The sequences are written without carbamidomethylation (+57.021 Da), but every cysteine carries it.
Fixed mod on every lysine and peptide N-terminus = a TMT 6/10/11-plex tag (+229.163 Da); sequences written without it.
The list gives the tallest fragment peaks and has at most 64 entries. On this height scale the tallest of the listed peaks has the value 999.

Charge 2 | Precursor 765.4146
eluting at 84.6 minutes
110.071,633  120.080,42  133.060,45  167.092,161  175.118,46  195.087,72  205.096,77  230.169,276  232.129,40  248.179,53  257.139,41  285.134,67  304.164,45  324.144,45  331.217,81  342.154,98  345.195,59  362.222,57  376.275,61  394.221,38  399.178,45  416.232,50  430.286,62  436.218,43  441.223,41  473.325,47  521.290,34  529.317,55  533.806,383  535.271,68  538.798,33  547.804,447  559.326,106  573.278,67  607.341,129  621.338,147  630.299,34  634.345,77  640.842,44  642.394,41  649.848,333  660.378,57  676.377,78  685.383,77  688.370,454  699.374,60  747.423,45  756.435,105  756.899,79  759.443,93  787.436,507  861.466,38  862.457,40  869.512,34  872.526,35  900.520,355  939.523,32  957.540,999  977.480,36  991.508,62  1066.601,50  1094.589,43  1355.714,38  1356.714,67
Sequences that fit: {"TVEEVLGHFGVN": 0.99}
Modified residues: only the fixed ones; Elemental formula: C66[13C]4H109N16[15N]O21; Theoretical neutral mass: 1528.8088 Da; Mass error: +3.8 ppm; Share of listed intensity explained: 76%; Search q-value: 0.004; Termini: one end was not made by the enzyme; Residues the ladder does not order: none
What each peak is: 110.071 is immonium H, 120.080 is immonium F, 133.060 is y1, 167.092 is GH-CO internal, 195.087 is GH internal, 205.096 is FG internal, 230.169 is intact tag, 232.129 is y2, 257.139 is HF-CO internal, 285.134 is HF internal, 304.164 is FGV internal, 331.217 is b1, 342.154 is GHF internal, 399.178 is GHFG internal, 430.286 is b2, 436.218 is y4, 441.223 is HFGV internal, 538.798 is b8-H2O 2+, 547.804 is b8 2+, 559.326 is b3, 573.278 is y5, 621.338 is b9 2+, 630.299 is y6, 640.842 is b10-H2O 2+, 649.848 is b10 2+, 660.378 is a4, 688.370 is b4, 699.374 is b11 2+, 756.899 is parent-NH3 2+, 759.443 is a5, 787.436 is b5, 872.526 is a6, 900.520 is b6, 939.523 is b7-H2O, 957.540 is b7, 1066.601 is a8, 1094.589 is b8

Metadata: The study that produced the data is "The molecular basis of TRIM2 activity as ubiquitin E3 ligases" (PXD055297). Species listed for the study: Homo sapiens and Mus musculus. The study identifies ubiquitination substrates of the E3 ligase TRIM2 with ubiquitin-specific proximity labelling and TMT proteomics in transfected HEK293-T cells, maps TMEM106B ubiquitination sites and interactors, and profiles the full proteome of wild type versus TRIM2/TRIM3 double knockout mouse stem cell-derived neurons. Experimental condition: method: TMT isobaric labelling, high pH reversed-phase fractionation, nanoLC-MS/MS DDA; fraction: fraction 3. Proteins were subjected to digestion with trypsin. Precursors were fragmented using HCD.